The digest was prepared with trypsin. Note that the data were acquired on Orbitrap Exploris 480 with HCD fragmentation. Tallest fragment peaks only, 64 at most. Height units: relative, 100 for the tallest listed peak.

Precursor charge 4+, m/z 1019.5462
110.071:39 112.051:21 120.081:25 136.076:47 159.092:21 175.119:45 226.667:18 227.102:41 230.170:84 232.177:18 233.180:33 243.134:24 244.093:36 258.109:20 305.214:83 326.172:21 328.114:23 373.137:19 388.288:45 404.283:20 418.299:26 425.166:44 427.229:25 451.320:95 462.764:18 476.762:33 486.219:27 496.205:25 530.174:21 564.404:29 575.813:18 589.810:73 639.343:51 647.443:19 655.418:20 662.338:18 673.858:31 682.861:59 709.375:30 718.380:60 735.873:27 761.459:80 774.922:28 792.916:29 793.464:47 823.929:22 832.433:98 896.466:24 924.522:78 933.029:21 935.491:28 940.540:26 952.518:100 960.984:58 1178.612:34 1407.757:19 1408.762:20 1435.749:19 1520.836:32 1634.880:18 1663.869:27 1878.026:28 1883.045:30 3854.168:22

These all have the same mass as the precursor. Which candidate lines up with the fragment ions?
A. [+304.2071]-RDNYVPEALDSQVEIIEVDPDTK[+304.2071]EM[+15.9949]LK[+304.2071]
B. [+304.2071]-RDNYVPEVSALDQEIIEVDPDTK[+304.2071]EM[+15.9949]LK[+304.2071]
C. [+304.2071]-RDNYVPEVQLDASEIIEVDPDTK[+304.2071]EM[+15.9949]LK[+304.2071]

Result: B, [+304.2071]-RDNYVPEVSALDQEIIEVDPDTK[+304.2071]EM[+15.9949]LK[+304.2071]. Series b and y, matched ions: 10 for A, 17 for B and 11 for C.

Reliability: 99%
Assignments:
451.320,y1+
564.404,y2+
793.464,y8++
427.229,b4++
952.518,b5+
476.762,b5++
1178.612,b7+
589.810,b7++
639.343,b8++
682.861,b9++
1435.749,b10+
718.380,b10++
774.922,b11++
1663.869,b12+
832.433,b12++
896.466,b13++
960.984,b14++
647.443,y3-CH4SO+
761.459,y8-CH4SO++
935.491,b5-NH3+
673.858,b9-H2O++
709.375,b10-H2O++
823.929,b12-NH3++
924.522,a5+
1407.757,a10+
227.102,int PE
243.134,int EI
244.093,int DQ
258.109,int QE
326.172,int VPE
328.114,int DPD
373.137,int DQE
486.219,int LDQE
136.076,Imm-Y
305.214,cleaved tag
1408.762,a10+ iso1